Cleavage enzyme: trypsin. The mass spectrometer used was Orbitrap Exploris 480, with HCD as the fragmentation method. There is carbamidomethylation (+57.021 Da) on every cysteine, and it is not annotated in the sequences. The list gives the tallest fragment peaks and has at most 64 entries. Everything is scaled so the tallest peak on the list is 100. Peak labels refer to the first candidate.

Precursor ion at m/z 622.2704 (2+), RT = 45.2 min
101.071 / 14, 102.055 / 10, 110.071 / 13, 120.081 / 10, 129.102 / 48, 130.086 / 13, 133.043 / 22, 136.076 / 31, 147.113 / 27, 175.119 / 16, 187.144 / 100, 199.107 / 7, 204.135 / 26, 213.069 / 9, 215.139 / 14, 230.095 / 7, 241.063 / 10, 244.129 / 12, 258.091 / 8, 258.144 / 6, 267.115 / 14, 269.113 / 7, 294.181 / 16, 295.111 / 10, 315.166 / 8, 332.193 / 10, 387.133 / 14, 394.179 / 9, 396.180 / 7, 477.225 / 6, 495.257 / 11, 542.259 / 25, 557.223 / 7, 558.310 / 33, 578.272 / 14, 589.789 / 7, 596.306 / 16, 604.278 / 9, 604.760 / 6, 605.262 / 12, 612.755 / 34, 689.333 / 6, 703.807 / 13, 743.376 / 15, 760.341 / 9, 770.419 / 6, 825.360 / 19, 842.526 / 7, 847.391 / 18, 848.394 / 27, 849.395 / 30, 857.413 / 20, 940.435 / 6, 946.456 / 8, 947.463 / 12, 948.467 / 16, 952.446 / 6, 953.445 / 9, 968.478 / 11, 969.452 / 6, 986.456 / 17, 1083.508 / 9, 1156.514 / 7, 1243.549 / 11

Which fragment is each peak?
101.071 Imm-Q
102.055 Imm-E
120.081 Imm-F
129.102 y1-H2O
130.086 y1-NH3
133.043 a1
136.076 Imm-Y
147.113 y1
204.135 y2
230.095 a2
258.091 b2
315.166 y3-NH3
332.193 y3
387.133 b3
495.257 y4
542.259 y9(2+)
596.306 y5
743.376 y6
857.413 y7
986.456 y8
1083.508 y9
1243.549 parent

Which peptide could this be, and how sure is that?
{"CPENFTYQGK": 0.90}

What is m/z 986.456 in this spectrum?
At m/z 986.456: y8, corresponding to the last 8 residues (ENFTYQGK), charge 1+.

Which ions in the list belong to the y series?
y1, y2, y3, y4, y5, y6, y7, y8 and y9.